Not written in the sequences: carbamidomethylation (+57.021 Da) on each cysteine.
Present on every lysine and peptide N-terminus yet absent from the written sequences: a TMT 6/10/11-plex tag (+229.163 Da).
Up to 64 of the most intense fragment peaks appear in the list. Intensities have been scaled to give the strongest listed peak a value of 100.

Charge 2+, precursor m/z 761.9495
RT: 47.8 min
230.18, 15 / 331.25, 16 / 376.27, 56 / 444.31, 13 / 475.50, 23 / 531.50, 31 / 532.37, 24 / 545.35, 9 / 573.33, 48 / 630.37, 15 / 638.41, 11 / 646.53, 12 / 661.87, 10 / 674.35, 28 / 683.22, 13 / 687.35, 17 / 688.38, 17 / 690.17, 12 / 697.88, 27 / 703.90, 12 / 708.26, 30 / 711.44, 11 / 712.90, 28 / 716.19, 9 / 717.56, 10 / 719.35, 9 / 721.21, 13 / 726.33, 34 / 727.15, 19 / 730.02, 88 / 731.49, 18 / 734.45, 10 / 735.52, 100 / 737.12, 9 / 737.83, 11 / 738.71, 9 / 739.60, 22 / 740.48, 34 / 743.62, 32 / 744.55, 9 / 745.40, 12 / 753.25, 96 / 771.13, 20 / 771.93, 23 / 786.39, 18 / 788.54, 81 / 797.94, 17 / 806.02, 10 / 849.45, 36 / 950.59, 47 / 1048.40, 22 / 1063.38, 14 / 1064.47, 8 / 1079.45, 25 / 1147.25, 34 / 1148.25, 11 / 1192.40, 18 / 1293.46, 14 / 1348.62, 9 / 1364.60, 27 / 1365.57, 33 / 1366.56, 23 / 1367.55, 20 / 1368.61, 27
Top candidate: TLETNPYVK (99%)
Modifications: only the fixed ones; Molecular formula: C64[13C]8H117N13[15N]2O20; Theoretical neutral mass: 1521.8808 Da; Matched intensity: 39%; Backbone bonds with an ion: 8 of 8; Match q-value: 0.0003; From protein: Mitochondrial inner membrane protease ATP23 homolog (ATP23, Q9Y6H3); Protein's organism: Homo sapiens; Observed mass: 1521.884 Da; Stretches of unproven order: none
Peak identities: 331.25 b1, 376.27 y1, 444.31 b2, 475.50 y2, 545.35 a3, 573.33 b3, 638.41 y3, 674.35 b4, 735.52 y4, 753.25 precursor-H2O++, 788.54 b5, 849.45 y5, 950.59 y6, 1048.40 b7, 1079.45 y7

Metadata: Organism: Homo sapiens. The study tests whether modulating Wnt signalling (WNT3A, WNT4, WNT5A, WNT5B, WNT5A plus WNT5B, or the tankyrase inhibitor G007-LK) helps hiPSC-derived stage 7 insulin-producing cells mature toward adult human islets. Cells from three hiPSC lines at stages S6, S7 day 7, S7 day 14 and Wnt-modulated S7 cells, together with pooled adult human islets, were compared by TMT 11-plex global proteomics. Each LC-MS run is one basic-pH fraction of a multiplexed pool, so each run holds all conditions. The sample: run type: fraction series; material: hiPSC-derived pancreatic endocrine cells and adult pancreatic islets (mixed in TMT pool); extract: basic pH reversed-phase peptide fraction. The proteins had been digested by trypsin. Fragment spectra were generated by CID and measured on Orbitrap Fusion. Fragment masses are of low resolution, good to about 0.5 m/z.